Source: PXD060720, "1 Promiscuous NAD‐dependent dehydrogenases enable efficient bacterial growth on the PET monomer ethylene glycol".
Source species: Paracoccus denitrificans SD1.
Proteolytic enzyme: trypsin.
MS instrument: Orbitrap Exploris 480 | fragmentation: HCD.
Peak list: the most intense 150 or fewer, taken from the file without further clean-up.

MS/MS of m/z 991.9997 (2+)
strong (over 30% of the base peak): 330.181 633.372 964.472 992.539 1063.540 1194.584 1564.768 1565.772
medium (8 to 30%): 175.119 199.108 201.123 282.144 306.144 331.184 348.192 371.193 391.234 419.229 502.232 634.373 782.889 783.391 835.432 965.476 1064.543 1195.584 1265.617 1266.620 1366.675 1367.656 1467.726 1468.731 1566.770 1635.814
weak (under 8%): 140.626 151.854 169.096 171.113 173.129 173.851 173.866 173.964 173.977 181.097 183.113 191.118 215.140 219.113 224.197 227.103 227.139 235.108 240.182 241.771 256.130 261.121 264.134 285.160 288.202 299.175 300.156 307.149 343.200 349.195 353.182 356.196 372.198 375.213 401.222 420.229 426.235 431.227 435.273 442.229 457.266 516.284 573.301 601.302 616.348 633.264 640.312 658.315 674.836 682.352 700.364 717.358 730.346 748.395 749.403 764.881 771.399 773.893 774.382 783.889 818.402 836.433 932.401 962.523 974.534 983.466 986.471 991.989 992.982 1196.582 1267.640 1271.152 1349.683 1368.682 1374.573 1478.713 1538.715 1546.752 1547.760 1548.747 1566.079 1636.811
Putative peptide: LSFAPTTAMVESDPTFLR [99%]
Mods: none; Molecular formula: C89H139N21O28S; Monoisotopic mass: 1981.9819 Da; Precursor error: +1.5 ppm; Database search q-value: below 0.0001; From protein: histidine kinase (Pden_2352, A1B4J8); Order not shown by the fragments: L1-S2, P14-T15
Explained peaks:
- y1, 175.119
- y2, 288.202
- y3, 435.273
- y5, 633.372
- y6, 748.395
- y7, 835.432
- y8, 964.472
- y9, 1063.540
- y10, 1194.584
- y11, 1265.617
- y12, 1366.675
- y13, 1467.726
- y14, 1564.768
- y14(2+), 782.889
- y15, 1635.814
- y15(2+), 818.402
- b2, 201.123
- b3, 348.192
- b4, 419.229
- b5, 516.284
- y5-NH3, 616.348
- y12-H2O(2+), 674.836
- y14-H2O, 1546.752
- y14-NH3, 1547.760
- y14-H2O(2+), 773.893
- y14-NH3(2+), 774.382
- b2-H2O, 183.113
- b3-H2O, 330.181
- b4-H2O, 401.222
- b7-H2O, 700.364
- b8-H2O, 771.399
- a2, 173.129
- a4, 391.234
- internal-AP, 169.096
- internal-PT-CO, 171.113
- internal-PT-H2O, 181.097
- internal-FA-CO, 191.118
- internal-PT, 199.108
- internal-FA, 219.113
- internal-SF, 235.108
- internal-PTT-H2O, 282.144
- internal-PTT, 300.156
- internal-SFA, 306.144
- internal-APTT, 371.193
- internal-PTTAM, 502.232
- internal-PTTAMV, 601.302
- internal-SFA iso1, 307.149
- b3-H2O iso1, 331.184
- b3 iso1, 349.195
- internal-APTT iso1, 372.198
- b4 iso1, 420.229
- y5 iso1, 634.373
- y6 iso1, 749.403
- y14(2+) iso1, 783.391
- y14(2+) iso2, 783.889
- y7 iso1, 836.433
- y8 iso1, 965.476
- y9 iso1, 1064.543
- y10 iso1, 1195.584
- y10 iso2, 1196.582
- y11 iso1, 1266.620
- y13 iso1, 1468.731
- y14 iso1, 1565.772
- y14 iso2, 1566.770
- y15 iso1, 1636.811